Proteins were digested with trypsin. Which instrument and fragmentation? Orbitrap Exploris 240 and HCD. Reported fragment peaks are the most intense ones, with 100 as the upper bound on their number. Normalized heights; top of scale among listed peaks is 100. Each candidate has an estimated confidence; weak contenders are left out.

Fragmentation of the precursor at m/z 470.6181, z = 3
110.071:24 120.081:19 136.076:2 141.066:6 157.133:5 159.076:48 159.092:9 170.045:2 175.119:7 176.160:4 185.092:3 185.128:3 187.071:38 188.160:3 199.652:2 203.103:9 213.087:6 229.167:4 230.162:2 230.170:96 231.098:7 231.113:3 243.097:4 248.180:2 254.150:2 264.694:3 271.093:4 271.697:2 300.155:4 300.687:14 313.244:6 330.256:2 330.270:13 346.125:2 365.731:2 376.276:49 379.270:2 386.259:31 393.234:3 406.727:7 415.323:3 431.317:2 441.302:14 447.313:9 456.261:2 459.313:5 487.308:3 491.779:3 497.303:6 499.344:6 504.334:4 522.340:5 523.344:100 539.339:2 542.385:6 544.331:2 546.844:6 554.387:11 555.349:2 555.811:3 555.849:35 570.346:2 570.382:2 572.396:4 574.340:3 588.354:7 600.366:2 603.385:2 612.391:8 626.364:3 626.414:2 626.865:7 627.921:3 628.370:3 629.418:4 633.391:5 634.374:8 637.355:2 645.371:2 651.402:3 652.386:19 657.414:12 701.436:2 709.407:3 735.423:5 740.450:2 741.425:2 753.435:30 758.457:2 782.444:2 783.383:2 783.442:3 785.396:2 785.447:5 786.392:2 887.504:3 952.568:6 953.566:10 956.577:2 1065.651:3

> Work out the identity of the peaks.
ion	m/z
y1+	376.276
y2+	523.344
y3+	652.386
y4+	753.435
y5++	555.849
y6++	612.391
b2+	187.071
b3+	300.155
b4+	657.414
b5+	758.457
b6+	887.504
y3-H2O+	634.374
y4-H2O+	735.423
y5-H2O++	546.844
y6-H2O++	603.385
b5-H2O+	740.450
a2+	159.076
a4+	629.418
internal AL-CO	157.133
internal AL	185.128
internal TE-CO	203.103
internal TE-H2O	213.087
internal TE	231.098
internal K(tmt)T-CO	431.317
internal K(tmt)T-H2O	441.302
internal K(tmt)T	459.313
internal ALK(tmt)	542.385
internal LK(tmt)T-H2O	554.387
internal K(tmt)TE-H2O	570.346
internal LK(tmt)T	572.396
internal K(tmt)TE	588.354
internal LK(tmt)TE	701.436
Imm-F	120.081
intact tag	230.170

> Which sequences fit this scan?
DALK(tmt)TEFK(tmt)
Confidence in the match: very strong, 99%